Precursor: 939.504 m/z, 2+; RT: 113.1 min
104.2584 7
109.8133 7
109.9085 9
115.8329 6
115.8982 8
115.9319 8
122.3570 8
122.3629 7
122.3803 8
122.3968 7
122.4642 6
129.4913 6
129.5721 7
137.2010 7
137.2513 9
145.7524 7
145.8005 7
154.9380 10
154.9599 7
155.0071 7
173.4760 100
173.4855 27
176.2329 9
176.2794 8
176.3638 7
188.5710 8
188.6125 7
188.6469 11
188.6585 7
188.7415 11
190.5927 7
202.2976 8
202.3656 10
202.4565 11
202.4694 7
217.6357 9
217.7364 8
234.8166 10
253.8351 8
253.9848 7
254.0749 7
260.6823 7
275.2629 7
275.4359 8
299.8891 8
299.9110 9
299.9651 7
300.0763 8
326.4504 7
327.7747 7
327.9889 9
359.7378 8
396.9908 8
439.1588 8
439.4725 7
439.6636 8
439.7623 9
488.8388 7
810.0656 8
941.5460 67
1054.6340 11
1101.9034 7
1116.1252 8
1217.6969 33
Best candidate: AFVDEVYIPDLLAVASR
Reliability: 60%
Marked peaks: 941.5460: y9 | 1054.6340: y10 | 1217.6969: y11

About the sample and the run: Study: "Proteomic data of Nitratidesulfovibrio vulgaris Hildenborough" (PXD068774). Source organism: Nitratidesulfovibrio vulgaris str. Hildenborough. The protease here was trypsin. The spectra come from Orbitrap Fusion, and fragmentation was by HCD.